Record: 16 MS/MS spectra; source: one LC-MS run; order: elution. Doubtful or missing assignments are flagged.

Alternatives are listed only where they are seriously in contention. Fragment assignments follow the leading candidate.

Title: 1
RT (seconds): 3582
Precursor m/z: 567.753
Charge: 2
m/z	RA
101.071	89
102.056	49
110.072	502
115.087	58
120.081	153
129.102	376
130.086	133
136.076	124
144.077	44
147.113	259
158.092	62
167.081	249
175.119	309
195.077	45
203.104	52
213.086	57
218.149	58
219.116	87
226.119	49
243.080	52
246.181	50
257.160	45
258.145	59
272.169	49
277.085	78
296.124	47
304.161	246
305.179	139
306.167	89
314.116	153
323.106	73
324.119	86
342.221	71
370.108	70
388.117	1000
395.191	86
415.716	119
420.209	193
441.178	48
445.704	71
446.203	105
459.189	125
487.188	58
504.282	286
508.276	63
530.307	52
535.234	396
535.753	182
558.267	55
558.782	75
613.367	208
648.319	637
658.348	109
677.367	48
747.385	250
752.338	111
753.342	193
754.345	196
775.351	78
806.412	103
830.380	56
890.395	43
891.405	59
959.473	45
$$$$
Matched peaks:
147.11 y1
218.15 y2
305.18 y3
420.21 y4
535.23 y5
648.32 y6
747.39 y7
388.12 b3
487.19 b4
129.10 y1-H2O
130.09 y1-NH3
324.12 b3-CH4SO
370.11 b3-H2O
102.06 a1
213.09 a2
459.19 a4
535.75 prec-CH4SO++
Suggested sequence: EE[Dehydrated]M[Oxidation]VLDDSAK
Confidence: 45%
Runners-up: E[Dehydrated]EM[Oxidation]VLDDSAK (prob. 45%)
The fragments leave the site open.

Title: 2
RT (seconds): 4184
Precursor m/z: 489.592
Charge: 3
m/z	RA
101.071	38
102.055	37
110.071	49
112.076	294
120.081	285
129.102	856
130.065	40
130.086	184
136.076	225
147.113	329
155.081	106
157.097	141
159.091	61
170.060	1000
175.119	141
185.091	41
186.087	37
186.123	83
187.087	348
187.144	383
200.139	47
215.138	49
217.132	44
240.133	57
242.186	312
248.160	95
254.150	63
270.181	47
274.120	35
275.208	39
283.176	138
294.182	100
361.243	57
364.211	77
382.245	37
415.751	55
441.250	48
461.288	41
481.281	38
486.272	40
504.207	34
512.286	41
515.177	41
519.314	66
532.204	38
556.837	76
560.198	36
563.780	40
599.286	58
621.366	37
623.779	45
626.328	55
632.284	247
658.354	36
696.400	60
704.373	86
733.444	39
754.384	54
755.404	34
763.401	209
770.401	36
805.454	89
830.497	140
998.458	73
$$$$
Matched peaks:
147.11 y1
294.18 y2
441.25 y3
512.29 y4
626.33 y5
754.38 y7
998.46 y9
563.78 y10++
157.10 b1
270.18 b2
770.40 b7
130.09 y1-NH3
129.10 a1
242.19 a2
102.06 imm E
120.08 imm F
Suggested sequence: [Formyl]-KIAKDEGANAFFK
Confidence: 55%
Runners-up: K[Formyl]IAKDEGANAFFK (prob. 30%); something unlisted (prob. 15%)
The fragments leave the site open.

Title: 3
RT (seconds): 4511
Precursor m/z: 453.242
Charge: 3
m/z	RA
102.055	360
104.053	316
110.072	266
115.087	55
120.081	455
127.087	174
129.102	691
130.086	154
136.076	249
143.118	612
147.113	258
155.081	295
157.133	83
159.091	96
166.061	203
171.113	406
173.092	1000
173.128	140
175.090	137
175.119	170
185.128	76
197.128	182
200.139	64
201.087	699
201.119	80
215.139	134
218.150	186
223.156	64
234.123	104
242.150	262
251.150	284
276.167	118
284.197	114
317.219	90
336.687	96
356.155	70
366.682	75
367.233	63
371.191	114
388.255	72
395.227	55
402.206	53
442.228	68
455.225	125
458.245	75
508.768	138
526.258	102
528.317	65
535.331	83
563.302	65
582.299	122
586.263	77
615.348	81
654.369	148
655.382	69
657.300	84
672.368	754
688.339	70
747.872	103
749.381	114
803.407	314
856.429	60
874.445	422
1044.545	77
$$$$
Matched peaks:
147.11 y1
218.15 y2
317.22 y3
388.26 y4
528.32 y6
615.35 y7
672.37 y8
336.69 y8++
803.41 y9
402.21 y9++
874.45 y10
1044.55 y12
201.09 b2
371.19 b4
129.10 y1-H2O
130.09 y1-NH3
200.14 y2-H2O
856.43 y10-H2O
173.09 a2
127.09 internal T[Dehydrated]A-CO
143.12 internal IG-CO
155.08 internal T[Dehydrated]A
157.13 internal IA-CO
171.11 internal IG
185.13 internal IA
242.15 internal GIA
284.20 internal IGI
102.06 imm E
104.05 imm M
Suggested sequence: AEIGIAMGSGT[Dehydrated]AVAK
Confidence: 65%
Runners-up: AEIGIAMGS[Dehydrated]GTAVAK (prob. 20%)
The fragments leave the site open.

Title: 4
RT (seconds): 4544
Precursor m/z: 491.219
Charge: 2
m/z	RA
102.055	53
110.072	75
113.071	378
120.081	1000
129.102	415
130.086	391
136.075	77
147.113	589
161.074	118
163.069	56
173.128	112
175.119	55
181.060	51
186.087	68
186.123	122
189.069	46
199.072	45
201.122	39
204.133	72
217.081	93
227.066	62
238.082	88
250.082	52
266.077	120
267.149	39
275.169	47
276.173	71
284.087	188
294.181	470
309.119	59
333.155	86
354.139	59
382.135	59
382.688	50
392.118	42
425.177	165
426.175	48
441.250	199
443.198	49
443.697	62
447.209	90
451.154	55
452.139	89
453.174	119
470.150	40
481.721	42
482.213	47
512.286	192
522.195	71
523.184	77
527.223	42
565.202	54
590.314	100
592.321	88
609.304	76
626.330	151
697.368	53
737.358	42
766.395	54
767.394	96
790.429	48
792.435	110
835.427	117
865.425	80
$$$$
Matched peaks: no assignments
Suggested sequence: unassigned

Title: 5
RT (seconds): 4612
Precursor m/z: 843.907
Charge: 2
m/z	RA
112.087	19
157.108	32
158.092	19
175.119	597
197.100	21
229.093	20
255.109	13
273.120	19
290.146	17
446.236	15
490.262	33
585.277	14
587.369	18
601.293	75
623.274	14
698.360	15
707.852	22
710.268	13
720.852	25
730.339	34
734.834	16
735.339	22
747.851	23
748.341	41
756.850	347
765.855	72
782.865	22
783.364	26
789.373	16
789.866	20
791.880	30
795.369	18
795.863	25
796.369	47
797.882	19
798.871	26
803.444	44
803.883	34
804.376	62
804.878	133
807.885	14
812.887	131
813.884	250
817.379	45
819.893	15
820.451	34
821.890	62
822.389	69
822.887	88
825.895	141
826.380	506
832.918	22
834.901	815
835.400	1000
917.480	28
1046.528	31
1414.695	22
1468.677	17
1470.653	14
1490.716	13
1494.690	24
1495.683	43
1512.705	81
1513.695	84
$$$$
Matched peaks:
175.12 y1
290.15 y2
490.26 y4
765.86 y13++
587.37 b5
803.44 b7
917.48 b8
1512.71 b13
756.85 b13++
157.11 y1-H2O
158.09 y1-NH3
273.12 y2-NH3
601.29 y5-H2O
1494.69 b13-H2O
747.85 b13-H2O++
748.34 b13-NH3++
834.90 prec-H2O++
835.40 prec-NH3++
112.09 imm R-NH3
1513.70 b13 M+1
Suggested sequence: RIGIFSENEEVTDR plus a sodium ion in place of a proton (+21.982 Da), site not determined
Confidence: 90%

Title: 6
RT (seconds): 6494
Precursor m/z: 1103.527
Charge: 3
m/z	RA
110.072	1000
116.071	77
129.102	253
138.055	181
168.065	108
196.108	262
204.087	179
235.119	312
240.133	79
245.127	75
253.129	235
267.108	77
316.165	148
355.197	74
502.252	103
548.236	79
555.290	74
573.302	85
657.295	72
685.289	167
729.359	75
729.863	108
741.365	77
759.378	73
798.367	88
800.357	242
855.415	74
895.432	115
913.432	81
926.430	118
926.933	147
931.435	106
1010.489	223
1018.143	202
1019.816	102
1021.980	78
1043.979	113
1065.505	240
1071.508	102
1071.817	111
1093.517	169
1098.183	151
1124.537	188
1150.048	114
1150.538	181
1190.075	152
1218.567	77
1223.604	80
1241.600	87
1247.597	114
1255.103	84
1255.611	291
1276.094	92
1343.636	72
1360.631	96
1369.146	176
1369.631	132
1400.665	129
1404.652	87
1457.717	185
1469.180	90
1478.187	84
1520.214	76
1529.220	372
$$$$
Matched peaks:
116.07 y1
253.13 y2
800.36 y7
913.43 y8
1010.49 y9
1124.54 y10
1223.60 y11
1457.72 y13
729.36 y13++
355.20 b3
573.30 b5
759.38 b6
931.44 b8
926.43 b16++
1150.05 b20++
1255.10 b22++
235.12 y2-H2O
685.29 y6-H2O
895.43 y8-H2O
1343.64 y12-NH3
1469.18 y26-NH3++
240.13 b2-H2O
555.29 b5-H2O
741.37 b6-H2O
1520.21 b27-NH3++
245.13 internal PF
267.11 internal EH
316.17 internal PFA
548.24 internal PTGYE
110.07 imm H
729.86 y13++ M+1
926.93 b16++ M+1
Suggested sequence: [Formyl]-TKPFAWGDGNHTLFHNPHVNPLPTGYEHP
Confidence: 25%
Runners-up: TK[Formyl]PFAWGDGNHTLFHNPHVNPLPTGYEHP (prob. 10%); T[Formyl]KPFAWGDGNHTLFHNPHVNPLPTGYEHP (prob. 5%); something unlisted (prob. 60%)
The fragments leave the site open.

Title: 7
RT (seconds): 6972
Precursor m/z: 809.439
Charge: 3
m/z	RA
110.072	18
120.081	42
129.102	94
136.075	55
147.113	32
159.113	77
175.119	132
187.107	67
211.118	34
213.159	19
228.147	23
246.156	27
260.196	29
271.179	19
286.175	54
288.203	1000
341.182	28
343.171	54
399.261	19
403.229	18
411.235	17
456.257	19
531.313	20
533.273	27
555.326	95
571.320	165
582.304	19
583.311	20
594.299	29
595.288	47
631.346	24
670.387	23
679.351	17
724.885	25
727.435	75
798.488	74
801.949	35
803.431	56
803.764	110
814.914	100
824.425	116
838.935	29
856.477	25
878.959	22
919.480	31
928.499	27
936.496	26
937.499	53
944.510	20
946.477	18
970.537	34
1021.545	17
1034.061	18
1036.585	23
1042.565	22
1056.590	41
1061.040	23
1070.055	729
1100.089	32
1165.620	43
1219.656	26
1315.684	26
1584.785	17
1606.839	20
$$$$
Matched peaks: no assignments
Suggested sequence: none found

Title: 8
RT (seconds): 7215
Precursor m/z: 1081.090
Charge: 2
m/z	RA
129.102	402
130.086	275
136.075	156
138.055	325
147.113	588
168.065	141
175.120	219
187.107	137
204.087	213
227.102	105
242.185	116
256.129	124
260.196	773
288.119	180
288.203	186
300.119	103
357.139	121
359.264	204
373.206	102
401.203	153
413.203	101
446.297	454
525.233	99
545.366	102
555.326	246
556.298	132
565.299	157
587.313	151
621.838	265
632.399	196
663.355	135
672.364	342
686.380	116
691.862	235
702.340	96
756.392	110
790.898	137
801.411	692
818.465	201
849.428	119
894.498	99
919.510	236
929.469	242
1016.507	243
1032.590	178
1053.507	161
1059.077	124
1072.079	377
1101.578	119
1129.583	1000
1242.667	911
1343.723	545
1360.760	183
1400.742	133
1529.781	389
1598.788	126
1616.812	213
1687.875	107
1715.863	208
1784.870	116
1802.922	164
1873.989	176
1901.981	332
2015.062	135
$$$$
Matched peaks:
147.11 y1
260.20 y2
359.26 y3
446.30 y4
545.37 y5
632.40 y6
818.47 y8
919.51 y9
1032.59 y10
1360.76 y13
587.31 b5
686.38 b6
801.41 b7
929.47 b8
1016.51 b9
1129.58 b10
565.30 b10++
1242.67 b11
621.84 b11++
1343.72 b12
672.36 b12++
1400.74 b13
1529.78 b14
1616.81 b15
1715.86 b16
1802.92 b17
1901.98 b18
2015.06 b19
129.10 y1-H2O
130.09 y1-NH3
242.19 y2-H2O
300.12 b3-H2O
413.20 b4-H2O
556.30 b10-H2O++
663.36 b12-H2O++
691.86 b13-H2O++
756.39 b14-H2O++
1598.79 b15-H2O
849.43 b16-H2O++
1687.88 a16
1873.99 a18
1072.08 prec-H2O++
187.11 internal SV
288.12 internal TGE
373.21 internal SVSV
401.20 internal LTGE
Suggested sequence: S[Formyl]TTLRVDQSILTGESVSVIK
Confidence: 30%
Runners-up: [Formyl]-STTLRVDQSILTGESVSVIK (prob. 20%); STT[Formyl]LRVDQSILTGESVSVIK (prob. 20%); ST[Formyl]TLRVDQSILTGESVSVIK (prob. 15%)
The fragments leave the site open.

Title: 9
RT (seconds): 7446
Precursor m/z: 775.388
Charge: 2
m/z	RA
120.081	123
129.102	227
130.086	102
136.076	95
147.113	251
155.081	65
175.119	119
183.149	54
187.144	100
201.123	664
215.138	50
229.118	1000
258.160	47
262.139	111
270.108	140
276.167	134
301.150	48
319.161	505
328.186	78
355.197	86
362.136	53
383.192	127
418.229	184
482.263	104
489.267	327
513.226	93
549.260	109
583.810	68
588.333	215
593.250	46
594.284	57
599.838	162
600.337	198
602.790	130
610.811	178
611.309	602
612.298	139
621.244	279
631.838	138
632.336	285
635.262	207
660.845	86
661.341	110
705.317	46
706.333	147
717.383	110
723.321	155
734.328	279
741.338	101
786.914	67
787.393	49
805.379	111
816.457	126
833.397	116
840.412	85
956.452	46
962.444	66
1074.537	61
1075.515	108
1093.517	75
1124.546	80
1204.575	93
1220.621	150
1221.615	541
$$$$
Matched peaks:
147.11 y1
262.14 y2
319.16 y3
418.23 y4
489.27 y5
588.33 y6
717.38 y7
229.12 b2
328.19 b3
482.26 b5
621.24 b6
734.33 b7
833.40 b8
962.44 b9
129.10 y1-H2O
130.09 y1-NH3
301.15 y3-H2O
1204.58 y12-H2O
602.79 y12-H2O++
201.12 a2
593.25 a6
706.33 a7
155.08 internal PG
635.26 internal PGD[Cation:Al]IVE
Suggested sequence: DIVPGDIVEVAVGDK and an aluminium ion in place of three protons (+23.958 Da), position not fixed by the fragments
Confidence: 90%

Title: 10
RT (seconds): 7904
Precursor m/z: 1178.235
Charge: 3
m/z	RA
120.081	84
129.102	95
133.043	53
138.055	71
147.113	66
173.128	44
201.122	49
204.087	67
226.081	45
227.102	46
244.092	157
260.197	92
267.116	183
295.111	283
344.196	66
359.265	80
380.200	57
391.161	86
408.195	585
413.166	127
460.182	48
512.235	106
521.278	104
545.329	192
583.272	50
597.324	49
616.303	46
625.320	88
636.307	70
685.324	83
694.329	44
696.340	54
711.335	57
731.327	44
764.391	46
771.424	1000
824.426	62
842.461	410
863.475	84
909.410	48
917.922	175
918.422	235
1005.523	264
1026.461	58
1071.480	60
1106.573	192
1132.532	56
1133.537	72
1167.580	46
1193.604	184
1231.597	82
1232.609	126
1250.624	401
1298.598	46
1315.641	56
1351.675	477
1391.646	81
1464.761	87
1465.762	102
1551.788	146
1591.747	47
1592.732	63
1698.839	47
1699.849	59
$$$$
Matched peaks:
147.11 y1
260.20 y2
359.27 y3
545.33 y5
771.42 y7
842.46 y8
1005.52 y9
1106.57 y10
1193.60 y11
1250.62 y12
1351.68 y13
1464.76 y14
1551.79 y15
295.11 b2
408.20 b3
521.28 b4
636.31 b5
863.48 b7
1132.53 b10
1231.60 b11
616.30 b11++
1591.75 b14
917.92 b16++
129.10 y1-H2O
1232.61 y12-H2O
344.20 b3-CH4SO
731.33 b13-NH3++
909.41 b16-NH3++
1026.46 b18-NH3++
267.12 a2
380.20 a3
173.13 internal SL-CO
201.12 internal SL
226.08 internal NE-H2O
227.10 internal PE
244.09 internal NE
391.16 internal NEF
413.17 internal PEGE
512.24 internal PEGEV
625.32 internal PEGEVL
120.08 imm F
133.04 imm C(cam)
918.42 b16++ M+1
1133.54 b10 M+1
1465.76 y14 M+1
Suggested sequence: M[Oxidation]FIIDKVD[Dehydrated]GDVC[Carbamidomethyl]SLNEFSITGSTYAPEGEVLK
Confidence: 45%
Runners-up: M[Oxidation]FIIDKVDGD[Dehydrated]VC[Carbamidomethyl]SLNEFSITGSTYAPEGEVLK (prob. 45%)
The fragments leave the site open.

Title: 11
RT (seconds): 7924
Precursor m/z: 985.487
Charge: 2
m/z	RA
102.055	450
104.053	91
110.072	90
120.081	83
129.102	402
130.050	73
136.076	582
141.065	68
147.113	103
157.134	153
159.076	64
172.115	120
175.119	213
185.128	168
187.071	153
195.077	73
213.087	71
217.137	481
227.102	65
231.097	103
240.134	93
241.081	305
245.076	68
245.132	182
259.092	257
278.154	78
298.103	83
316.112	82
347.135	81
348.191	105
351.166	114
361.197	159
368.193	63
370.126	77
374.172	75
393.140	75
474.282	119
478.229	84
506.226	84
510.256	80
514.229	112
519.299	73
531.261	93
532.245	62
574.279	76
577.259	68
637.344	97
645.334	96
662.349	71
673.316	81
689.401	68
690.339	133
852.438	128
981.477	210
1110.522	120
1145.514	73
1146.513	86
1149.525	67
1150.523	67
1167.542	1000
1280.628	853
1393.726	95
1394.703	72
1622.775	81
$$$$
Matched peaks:
175.12 y1
361.20 y2
474.28 y3
637.34 y4
852.44 y6
981.48 y7
1110.52 y8
1167.54 y9
1280.63 y10
1622.78 y13
185.13 b2
348.19 b3
577.26 b5
690.34 b6
1149.53 y9-H2O
1150.52 y9-NH3
673.32 b6-NH3
157.13 a2
662.35 a6
159.08 internal GE-CO
187.07 internal GE
231.10 internal EE-CO
241.08 internal EE-H2O
259.09 internal EE
298.10 internal GEE-H2O
316.11 internal GEE
393.14 internal YS[Formyl]N
506.23 internal LYS[Formyl]N
102.06 imm E
136.08 imm Y
Suggested sequence: ALYS[Formyl]NILGEENTYLWR
Confidence: 85%
Runners-up: something unlisted (prob. 15%)
Chemical formula: C90H132N22O28

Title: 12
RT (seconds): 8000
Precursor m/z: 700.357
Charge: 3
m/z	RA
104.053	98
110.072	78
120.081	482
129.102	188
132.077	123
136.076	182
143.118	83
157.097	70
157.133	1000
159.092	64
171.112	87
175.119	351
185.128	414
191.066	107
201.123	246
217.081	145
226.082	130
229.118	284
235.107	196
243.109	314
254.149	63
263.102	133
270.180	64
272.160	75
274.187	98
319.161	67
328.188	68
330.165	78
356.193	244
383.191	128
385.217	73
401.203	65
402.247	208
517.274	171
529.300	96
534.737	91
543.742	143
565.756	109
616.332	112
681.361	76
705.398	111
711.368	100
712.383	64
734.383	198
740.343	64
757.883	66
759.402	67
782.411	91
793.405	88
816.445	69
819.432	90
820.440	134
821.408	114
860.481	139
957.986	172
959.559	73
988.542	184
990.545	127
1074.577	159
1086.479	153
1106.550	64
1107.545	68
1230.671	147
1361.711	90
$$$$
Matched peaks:
175.12 y1
274.19 y2
402.25 y3
517.27 y4
565.76 y9++
185.13 b2
272.16 b3
401.20 b4
385.22 y3-NH3
254.15 b3-H2O
383.19 b4-H2O
157.13 a2
330.17 internal LSE
136.08 imm Y
Suggested sequence: ALSEIAGITLPYDTLDQVR + an aluminium ion in place of three protons (+23.958 Da) (site open)
Confidence: 90%

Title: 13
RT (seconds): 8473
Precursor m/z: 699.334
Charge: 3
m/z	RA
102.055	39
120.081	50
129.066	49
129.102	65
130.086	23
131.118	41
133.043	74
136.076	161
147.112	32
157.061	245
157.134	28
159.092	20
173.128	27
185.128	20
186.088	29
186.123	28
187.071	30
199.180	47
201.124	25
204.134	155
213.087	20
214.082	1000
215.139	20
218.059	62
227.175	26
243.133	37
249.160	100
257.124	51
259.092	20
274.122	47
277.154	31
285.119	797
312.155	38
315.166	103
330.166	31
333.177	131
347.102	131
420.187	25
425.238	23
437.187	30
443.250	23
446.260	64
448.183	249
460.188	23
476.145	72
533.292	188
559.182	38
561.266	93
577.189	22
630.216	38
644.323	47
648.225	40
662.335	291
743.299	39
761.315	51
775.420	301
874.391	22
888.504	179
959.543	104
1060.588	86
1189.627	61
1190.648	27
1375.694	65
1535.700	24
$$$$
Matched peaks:
147.11 y1
204.13 y2
333.18 y3
446.26 y4
533.29 y5
662.34 y6
775.42 y7
888.50 y8
959.54 y9
1060.59 y10
1189.63 y11
1375.69 y13
157.06 b2
214.08 b3
285.12 b4
448.18 b5
561.27 b6
129.10 y1-H2O
130.09 y1-NH3
186.12 y2-H2O
315.17 y3-H2O
644.32 y6-H2O
129.07 a2
186.09 a3
257.12 a4
420.19 a5
157.13 internal AL-CO
173.13 internal SI-CO
185.13 internal AL
187.07 internal GE
199.18 internal LI-CO
201.12 internal SI
215.14 internal IE-CO
218.06 internal C[Carbamidomethyl]G
227.18 internal LI
243.13 internal IE
249.16 internal YI-CO
259.09 internal EE
274.12 internal IC[Carbamidomethyl]
277.15 internal YI
312.16 internal IES-H2O
330.17 internal IES
347.10 internal C[Carbamidomethyl]GE
437.19 internal YIC[Carbamidomethyl]
443.25 internal LIES
460.19 internal IC[Carbamidomethyl]GE
476.15 internal C[Carbamidomethyl]GEE
102.06 imm E
133.04 imm C(cam)
136.08 imm Y
Suggested sequence: [Formyl]-GAGAYIC[Carbamidomethyl]GEETALIESIEGK
Confidence: 90%
Chemical formula: C89H142N22O34S

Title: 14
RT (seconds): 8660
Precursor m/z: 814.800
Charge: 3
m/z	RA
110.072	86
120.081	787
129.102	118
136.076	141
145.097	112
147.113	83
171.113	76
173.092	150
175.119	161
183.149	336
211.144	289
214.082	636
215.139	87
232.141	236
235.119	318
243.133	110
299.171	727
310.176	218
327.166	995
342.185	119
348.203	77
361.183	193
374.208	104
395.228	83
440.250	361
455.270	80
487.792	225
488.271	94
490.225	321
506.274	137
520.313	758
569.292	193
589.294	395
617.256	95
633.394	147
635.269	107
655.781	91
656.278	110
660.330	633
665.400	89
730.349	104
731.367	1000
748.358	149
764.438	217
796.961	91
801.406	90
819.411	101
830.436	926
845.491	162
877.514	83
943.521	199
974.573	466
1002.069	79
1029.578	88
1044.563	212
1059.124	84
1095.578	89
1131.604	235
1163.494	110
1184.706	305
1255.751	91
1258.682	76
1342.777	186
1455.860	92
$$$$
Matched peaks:
147.11 y1
310.18 y2
520.31 y4
633.39 y5
764.44 y6
877.51 y7
974.57 y8
487.79 y8++
1184.71 y10
1255.75 y11
1342.78 y12
1455.86 y13
796.96 y14++
845.49 y15++
1002.07 y18++
214.08 b2
327.17 b3
440.25 b4
569.29 b5
1258.68 b12
129.10 y1-H2O
374.21 y6-NH3++
299.17 a3
183.15 internal PL-CO
211.14 internal PL
215.14 internal LE-CO
235.12 internal PH
243.13 internal LE
342.19 internal PIM
348.20 internal PHL
455.27 internal LPIM
506.27 internal PHLSA
665.40 internal PLPIML
110.07 imm H
136.08 imm Y
Suggested sequence: [Formyl]-ANLLEIAPHLSAPLPIMLPLYK
Confidence: 90%
Chemical formula: C116H188N26O29S

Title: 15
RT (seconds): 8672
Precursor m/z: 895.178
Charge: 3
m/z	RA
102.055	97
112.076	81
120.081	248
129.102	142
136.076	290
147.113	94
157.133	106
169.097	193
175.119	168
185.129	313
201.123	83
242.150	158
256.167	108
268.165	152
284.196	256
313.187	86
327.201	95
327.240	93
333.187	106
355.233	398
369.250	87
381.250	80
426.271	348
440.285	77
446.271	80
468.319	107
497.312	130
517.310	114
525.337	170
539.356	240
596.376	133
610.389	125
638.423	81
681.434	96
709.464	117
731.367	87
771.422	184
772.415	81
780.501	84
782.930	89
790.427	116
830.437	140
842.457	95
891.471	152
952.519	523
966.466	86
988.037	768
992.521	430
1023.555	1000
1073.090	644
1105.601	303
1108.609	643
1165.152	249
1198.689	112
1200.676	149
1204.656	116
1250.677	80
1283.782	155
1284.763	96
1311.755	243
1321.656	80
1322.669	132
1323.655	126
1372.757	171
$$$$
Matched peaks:
175.12 y1
333.19 y3
446.27 y4
517.31 y5
790.43 y7
891.47 y8
992.52 y9
1105.60 y10
1204.66 y11
1372.76 y13
952.52 y18++
988.04 y19++
1023.56 y20++
1073.09 y21++
1108.61 y22++
1165.15 y23++
1200.68 y24++
185.13 b2
284.20 b3
355.23 b4
468.32 b5
539.36 b6
638.42 b7
709.46 b8
780.50 b9
1198.69 b13
1311.76 b14
772.42 y7-H2O
157.13 a2
327.24 a4
169.10 internal PA
242.15 internal AVA
256.17 internal ALA
268.17 internal GLP
313.19 internal AVAA
381.25 internal LPAV
Suggested sequence: IAVALAVAAIPEGLPAVITTC[Carbamidomethyl]LALGTR, carrying a sodium ion in place of a proton (+21.982 Da) at an undetermined site
Confidence: 90%

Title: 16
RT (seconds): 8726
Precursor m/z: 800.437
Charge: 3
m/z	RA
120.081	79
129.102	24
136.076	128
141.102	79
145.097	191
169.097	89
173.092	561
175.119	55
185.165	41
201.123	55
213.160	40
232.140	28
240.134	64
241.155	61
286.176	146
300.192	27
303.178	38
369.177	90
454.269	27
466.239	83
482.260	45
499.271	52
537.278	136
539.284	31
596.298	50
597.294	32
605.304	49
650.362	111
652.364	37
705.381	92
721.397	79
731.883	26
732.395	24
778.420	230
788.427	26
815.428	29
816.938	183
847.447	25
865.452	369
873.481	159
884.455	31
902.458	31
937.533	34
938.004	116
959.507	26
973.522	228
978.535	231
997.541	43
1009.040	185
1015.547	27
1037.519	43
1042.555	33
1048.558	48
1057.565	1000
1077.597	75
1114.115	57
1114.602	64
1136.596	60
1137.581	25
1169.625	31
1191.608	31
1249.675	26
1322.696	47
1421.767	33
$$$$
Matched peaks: no assignments
Suggested sequence: unidentified

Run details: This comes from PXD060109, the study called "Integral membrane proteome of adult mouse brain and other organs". Taxonomy: Mus musculus. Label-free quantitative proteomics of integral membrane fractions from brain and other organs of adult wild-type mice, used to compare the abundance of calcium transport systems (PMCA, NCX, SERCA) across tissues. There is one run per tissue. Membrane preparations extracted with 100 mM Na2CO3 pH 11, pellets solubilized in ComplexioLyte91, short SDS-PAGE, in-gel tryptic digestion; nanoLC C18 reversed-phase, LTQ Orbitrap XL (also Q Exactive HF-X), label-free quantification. Sample details: genotype: wild type; material: skeletal muscle; extract: integral membrane fraction (carbonate-extracted); time: adult. Proteins were cut into peptides with trypsin.